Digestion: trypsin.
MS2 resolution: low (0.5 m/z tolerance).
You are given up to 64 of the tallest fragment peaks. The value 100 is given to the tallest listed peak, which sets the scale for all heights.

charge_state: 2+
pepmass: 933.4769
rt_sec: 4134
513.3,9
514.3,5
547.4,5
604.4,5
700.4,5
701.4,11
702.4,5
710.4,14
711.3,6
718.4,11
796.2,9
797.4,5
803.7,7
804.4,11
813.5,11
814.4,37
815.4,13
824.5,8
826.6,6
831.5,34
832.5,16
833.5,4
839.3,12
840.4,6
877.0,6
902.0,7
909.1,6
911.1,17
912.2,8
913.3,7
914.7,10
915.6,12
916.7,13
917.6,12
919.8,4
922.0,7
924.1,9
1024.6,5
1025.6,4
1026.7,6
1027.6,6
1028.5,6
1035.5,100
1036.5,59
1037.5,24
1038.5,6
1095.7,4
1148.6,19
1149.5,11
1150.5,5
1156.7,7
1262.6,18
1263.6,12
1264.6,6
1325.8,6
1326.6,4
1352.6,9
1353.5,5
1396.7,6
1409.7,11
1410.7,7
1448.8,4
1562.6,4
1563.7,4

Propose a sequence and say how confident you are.
#1 ITELFNLPVEYQDER: 90%

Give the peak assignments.
- 547.4: y4
- 604.4: b5
- 700.4: b6-18
- 701.4: b6-17
- 702.4: b6-17 13C
- 710.4: y5
- 711.3: y5 13C
- 718.4: b6
- 813.5: b7-18
- 814.4: b7-17
- 815.4: b7-17 13C
- 826.6: y13(2+)
- 831.5: b7
- 832.5: b7 13C
- 839.3: y6
- 840.4: y6 13C
- 877.0: y14(2+)
- 1027.6: b9
- 1035.5: y8
- 1036.5: y8 13C
- 1148.6: y9
- 1149.5: y9 13C
- 1156.7: b10
- 1262.6: y10
- 1263.6: y10 13C
- 1409.7: y11
- 1410.7: y11 13C
- 1562.6: b13
- 1563.7: b13 13C